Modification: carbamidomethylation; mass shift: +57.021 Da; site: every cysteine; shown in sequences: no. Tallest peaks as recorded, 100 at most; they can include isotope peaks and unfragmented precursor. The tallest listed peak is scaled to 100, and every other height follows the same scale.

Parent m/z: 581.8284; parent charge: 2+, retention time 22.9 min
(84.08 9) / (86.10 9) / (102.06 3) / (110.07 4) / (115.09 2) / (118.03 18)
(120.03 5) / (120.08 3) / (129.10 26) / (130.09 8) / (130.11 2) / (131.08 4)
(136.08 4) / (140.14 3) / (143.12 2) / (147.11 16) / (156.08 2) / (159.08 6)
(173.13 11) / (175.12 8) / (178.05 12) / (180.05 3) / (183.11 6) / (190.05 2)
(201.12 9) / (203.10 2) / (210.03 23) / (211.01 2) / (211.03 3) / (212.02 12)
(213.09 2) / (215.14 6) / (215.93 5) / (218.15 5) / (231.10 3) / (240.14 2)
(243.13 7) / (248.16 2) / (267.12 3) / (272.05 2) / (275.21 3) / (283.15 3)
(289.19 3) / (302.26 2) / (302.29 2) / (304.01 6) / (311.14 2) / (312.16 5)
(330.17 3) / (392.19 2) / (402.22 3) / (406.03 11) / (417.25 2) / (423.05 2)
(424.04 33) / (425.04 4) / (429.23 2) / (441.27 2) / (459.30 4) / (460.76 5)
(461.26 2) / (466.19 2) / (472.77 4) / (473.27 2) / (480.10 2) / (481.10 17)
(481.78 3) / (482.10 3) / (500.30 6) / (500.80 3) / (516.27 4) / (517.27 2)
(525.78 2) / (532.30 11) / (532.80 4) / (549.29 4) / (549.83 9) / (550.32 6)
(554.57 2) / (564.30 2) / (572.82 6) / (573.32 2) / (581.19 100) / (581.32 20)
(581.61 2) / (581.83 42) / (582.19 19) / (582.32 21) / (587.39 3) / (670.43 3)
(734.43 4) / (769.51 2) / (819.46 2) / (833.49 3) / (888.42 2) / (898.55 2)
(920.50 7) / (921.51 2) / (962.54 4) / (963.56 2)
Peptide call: VTEVM[Oxidation]KGIAAK
Match confidence: almost certain
Mods: oxidation on M5
Chemical formula: C50H91N13O16S
Monoisotopic mass: 1161.6427 Da
Precursor mass error: -0.4 ppm
Explained intensity: 27%
Cleavages seen: 9 of 10
Protein's organism: Ectocarpus siliculosus
Fragment ions: imm. K-NH3 = 84.08 | imm. L/I = 86.10 | imm. E = 102.06 | y1-H2O = 129.10 | y1-NH3 = 130.09 | y1-H2O isotope = 130.11 | y1 = 147.11 | a2 = 173.13 | b2-H2O = 183.11 | b2 = 201.12 | y2 = 218.15 | y3 = 289.19 | b3-H2O = 312.16 | b3 = 330.17 | y8²⁺ = 417.25 | b4 = 429.23 | y5 = 459.30 | y9-H2O²⁺ = 472.77 | y9-H2O²⁺ isotope = 473.27 | y9²⁺ = 481.78 | y10-CH4SO²⁺ = 500.30 | y10-CH4SO²⁺ isotope = 500.80 | y10²⁺ = 532.30 | y10²⁺ isotope = 532.80 | parent-CH4SO²⁺ = 549.83 | parent-H2O²⁺ = 572.82 | y6 = 587.39 | y7-CH4SO = 670.43 | y7 = 734.43 | y8 = 833.49 | y9 = 962.54

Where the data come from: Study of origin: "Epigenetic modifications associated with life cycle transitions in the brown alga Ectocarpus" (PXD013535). Origin (species): Ectocarpus siliculosus. Sample conditions: strain: Ec32; material: histones from isolated nuclei; extract: acid-extracted histones, SDS-PAGE gel band, protease digest. Proteins were subjected to digestion with trypsin. Acquisition details: instrument Q Exactive HF-X, fragmentation HCD.